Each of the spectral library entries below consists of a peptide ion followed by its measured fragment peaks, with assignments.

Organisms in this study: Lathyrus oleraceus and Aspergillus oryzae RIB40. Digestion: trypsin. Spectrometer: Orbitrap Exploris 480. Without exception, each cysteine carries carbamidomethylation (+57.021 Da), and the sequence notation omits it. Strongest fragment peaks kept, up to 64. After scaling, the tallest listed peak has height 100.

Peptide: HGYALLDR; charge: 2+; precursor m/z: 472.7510
120.081 23
129.103 24
130.086 12
134.578 8
136.076 14 Y immonium
144.067 13
147.114 12
152.108 8
156.078 7
157.134 7
167.094 10 a(2)
175.119 38 y(1)
189.088 10
195.089 40 b(2)
205.049 58
213.087 19
213.125 9
223.060 58
229.156 13
244.094 17
244.127 10
245.076 71
245.101 7
251.068 100
261.156 55
279.100 9
311.162 13
327.131 16
341.147 9
358.158 14 b(3)
376.182 19
429.194 11 b(4)
455.234 11
463.745 8 precursor-H2O++
587.358 16 y(5)
750.419 26 y(6)
777.751 7
807.439 79 y(7)
Chance of being right: 98%

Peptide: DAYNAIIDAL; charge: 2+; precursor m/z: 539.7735
120.081 13
122.082 8
129.270 9
132.102 79 y(1)
133.086 11
136.076 40 Y immonium
141.892 7
159.077 38 a(2)
187.071 33 b(2)
203.139 42 y(2)
229.119 29 internal ID
278.116 12 internal YN
299.173 11 internal NAI
300.156 11 y(3)-H2O
301.060 8
318.166 8 y(3)
335.160 28
349.152 19 internal AYN
350.134 12 b(3)
372.149 9
376.150 8
424.235 33
440.273 8
464.179 10 b(4)
490.200 7
494.310 10
496.322 29
504.299 20
518.197 14
522.307 100
535.214 73 b(5)
560.228 9
631.278 12 b(6)-NH3
648.302 29 b(6)
664.866 6
821.531 8
Chance of being right: 99%

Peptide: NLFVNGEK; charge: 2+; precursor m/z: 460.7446
120.081 24 F immonium
129.102 10 y(1)-H2O
130.086 6 y(1)-NH3
136.076 3
138.091 2
141.102 5
147.113 9 y(1)
155.118 13
156.077 1
172.072 3 internal NG
175.120 1
183.113 19
187.145 3
200.139 100 a(2)
201.122 6
215.138 2
219.150 4 internal FV-CO
228.134 18 b(2)
228.162 1
229.117 8
231.061 8
231.170 2
233.148 2
233.167 2
247.144 3 internal FV
251.068 5
258.144 2 y(2)-H2O
261.158 1 internal LF
271.143 7
276.154 3 y(2)
284.088 1
299.139 6
301.115 5 internal NGE
302.135 2
313.156 2
316.160 3
318.149 2
327.107 1
330.130 3
330.176 2
333.177 10 y(3)
341.151 5
347.182 2 y(6)++
361.189 3 internal FVN
375.202 7 b(3)
408.715 5
412.180 2
430.195 6 y(4)-NH3
435.208 2
443.718 11
447.219 29 y(4)
448.229 4
452.229 1 precursor-NH3++
528.274 2 y(5)-H2O
529.263 3 y(5)-NH3
546.289 37 y(5)
557.257 2
658.325 2
675.346 3 y(6)-H2O
676.335 4 y(6)-NH3
693.358 90 y(6)
705.373 1
806.443 5 y(7)
816.425 17
Chance of being right: 99%

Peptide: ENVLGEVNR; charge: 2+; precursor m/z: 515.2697
120.081 16
123.045 16
129.103 21
130.050 11
131.086 29
136.076 23
161.097 19
165.055 80
173.097 13
175.120 12 y(1)
179.990 10
191.107 24
226.082 16 b(2)-H2O
244.093 32 b(2)
251.069 21
265.107 13
280.127 13
288.082 64
297.156 17
325.152 23 b(3)-H2O
336.169 11
343.161 15 b(3)
355.162 13
373.174 45
401.167 19
450.128 11
574.297 100 y(5)
610.298 11
687.383 62 y(6)
688.371 13
690.327 11
786.452 25 y(7)
Chance of being right: 99%

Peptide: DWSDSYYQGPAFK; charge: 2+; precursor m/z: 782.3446
130.066 23
132.081 28
136.077 24 Y immonium
143.045 35
159.093 17 W immonium
213.125 16
272.090 16
274.118 100 a(2)
284.103 19 b(2)-H2O
294.183 14 y(2)
302.113 65 b(2)
449.022 12
456.245 14
462.272 33 y(4)
519.293 56 y(5)
630.336 22
647.351 29 y(6)
810.414 33 y(7)
811.437 19
974.492 21
1060.513 39 y(9)
1175.546 20 y(10)
1176.531 22
1262.576 57 y(11)
Chance of being right: 99%

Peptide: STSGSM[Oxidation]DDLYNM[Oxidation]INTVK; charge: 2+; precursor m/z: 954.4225
129.103 19 y(1)-H2O
130.087 22 y(1)-NH3
136.076 13 Y immonium
147.113 50 y(1)
161.093 12 a(2)
171.077 13 b(2)-H2O
173.092 9
189.066 30
189.087 28 b(2)
201.088 11
218.044 9
246.181 24 y(2)
258.110 15 b(3)-H2O
262.085 9 internal NM[Oxidation]
285.123 12
297.117 13
315.128 11 b(4)-H2O
347.229 40 y(3)
384.154 9
402.164 10 b(5)-H2O
461.271 68 y(4)
531.190 10
536.205 10
574.357 32 y(5)
591.176 17
609.178 12
657.391 11 y(6)-CH4SO
682.240 9 b(7)
721.398 28 y(6)
771.438 30 y(7)-CH4SO
797.266 14 b(8)
819.376 11
828.378 12 y(15)-CH4SO++
828.899 11
835.437 93 y(7)
851.380 10 y(15)-H2O++
851.882 13 y(15)-NH3++
860.396 10 y(15)++
874.332 14
892.352 11 b(9)-H2O
910.359 9 b(9)
913.413 9
922.412 13
934.499 41 y(8)-CH4SO
936.917 13
952.467 61
998.495 100 y(8)
1047.586 11 y(9)-CH4SO
1063.464 9
1073.411 9 b(10)
1111.566 38 y(9)
1112.590 20
1115.508 10
1162.598 11
1172.542 32
1226.612 45 y(10)
1259.578 49
1277.644 23 y(11)-CH4SO
1341.637 51 y(11)
1372.660 23
1424.663 13
1488.672 15 y(12)
1511.690 9
1655.749 11
Chance of being right: 99%